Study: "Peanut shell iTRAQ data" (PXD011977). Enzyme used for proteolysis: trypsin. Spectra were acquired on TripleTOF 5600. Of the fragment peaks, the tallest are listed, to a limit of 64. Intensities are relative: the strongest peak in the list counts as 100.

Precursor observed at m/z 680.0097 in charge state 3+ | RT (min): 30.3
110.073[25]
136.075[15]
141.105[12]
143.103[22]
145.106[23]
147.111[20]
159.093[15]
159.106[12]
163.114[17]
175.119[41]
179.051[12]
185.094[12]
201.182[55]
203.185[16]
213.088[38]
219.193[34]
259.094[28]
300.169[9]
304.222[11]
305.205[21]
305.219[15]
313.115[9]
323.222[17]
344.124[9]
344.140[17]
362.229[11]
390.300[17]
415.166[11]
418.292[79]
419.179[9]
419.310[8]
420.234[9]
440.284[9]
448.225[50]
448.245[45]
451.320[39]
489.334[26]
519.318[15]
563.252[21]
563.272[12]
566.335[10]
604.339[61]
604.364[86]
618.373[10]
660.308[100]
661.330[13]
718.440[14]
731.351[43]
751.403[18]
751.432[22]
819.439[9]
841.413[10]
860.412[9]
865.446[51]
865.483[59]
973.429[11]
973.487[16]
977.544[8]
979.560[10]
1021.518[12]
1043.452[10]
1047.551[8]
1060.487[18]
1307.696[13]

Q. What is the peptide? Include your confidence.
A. [iTRAQ8plex]-IADFNLSNQAPDMAAR
Assignment confidence: 99%

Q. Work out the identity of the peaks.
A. 175.119: y1, 185.094: internal-PD-CO, 213.088: internal-PD, 300.169: y3-NH3, 390.300: a1, 415.166: internal-APDM, 418.292: b1, 448.225: y4, 489.334: b2, 563.252: y5, 604.364: b3, 660.308: y6, 731.351: y7, 751.432: b4, 841.413: y8-H2O, 865.483: b5, 1043.452: y10-NH3, 1060.487: y10, 1307.696: b9

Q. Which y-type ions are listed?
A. y1, y4, y5, y6, y7 and y10.